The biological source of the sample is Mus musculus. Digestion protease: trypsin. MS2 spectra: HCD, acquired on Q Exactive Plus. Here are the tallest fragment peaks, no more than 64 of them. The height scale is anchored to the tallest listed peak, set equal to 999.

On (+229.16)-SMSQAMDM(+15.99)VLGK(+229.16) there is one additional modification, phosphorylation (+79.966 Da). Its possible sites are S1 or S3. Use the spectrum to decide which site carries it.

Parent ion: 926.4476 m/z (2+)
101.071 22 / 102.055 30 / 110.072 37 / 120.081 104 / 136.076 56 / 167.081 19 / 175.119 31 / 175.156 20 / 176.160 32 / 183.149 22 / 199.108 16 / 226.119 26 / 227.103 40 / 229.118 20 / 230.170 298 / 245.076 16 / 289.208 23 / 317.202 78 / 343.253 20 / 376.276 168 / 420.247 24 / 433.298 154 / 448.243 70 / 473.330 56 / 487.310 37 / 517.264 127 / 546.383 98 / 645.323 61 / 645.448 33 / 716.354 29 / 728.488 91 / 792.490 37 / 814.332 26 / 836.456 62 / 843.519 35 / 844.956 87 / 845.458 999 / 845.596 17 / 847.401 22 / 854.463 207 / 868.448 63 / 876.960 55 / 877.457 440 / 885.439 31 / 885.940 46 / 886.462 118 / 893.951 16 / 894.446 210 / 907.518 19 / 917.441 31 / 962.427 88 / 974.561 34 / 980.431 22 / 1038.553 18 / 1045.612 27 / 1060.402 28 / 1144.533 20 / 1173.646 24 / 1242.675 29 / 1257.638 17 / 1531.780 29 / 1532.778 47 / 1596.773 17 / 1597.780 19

Supporting ion data: b1 at 317.202 and b2 at 448.243. Fit: S3, not S1. S3 is the modified position, so the peptide reads (+229.16)-SMS(+79.97)QAMDM(+15.99)VLGK(+229.16).

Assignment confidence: firm, 99%
Explained peaks: 101.071 -> imm. Q, 230.170 -> tag ion, 289.208 -> a1, 317.202 -> b1, 376.276 -> y1, 420.247 -> a2, 433.298 -> y2, 448.243 -> b2, 517.264 -> b3-H3PO4, 546.383 -> y3, 645.323 -> b4-H3PO4, 645.448 -> y4, 716.354 -> b5-H3PO4, 728.488 -> y5-CH4SO, 792.490 -> y5, 814.332 -> b5, 843.519 -> y6-CH4SO, 847.401 -> b6-H3PO4, 877.457 -> parent-H3PO4++, 894.446 -> parent-CH4SO++, 907.518 -> y6, 917.441 -> parent-H2O++, 962.427 -> b7-H3PO4, 974.561 -> y7-CH4SO, 1038.553 -> y7, 1060.402 -> b7, 1173.646 -> y9-CH4SO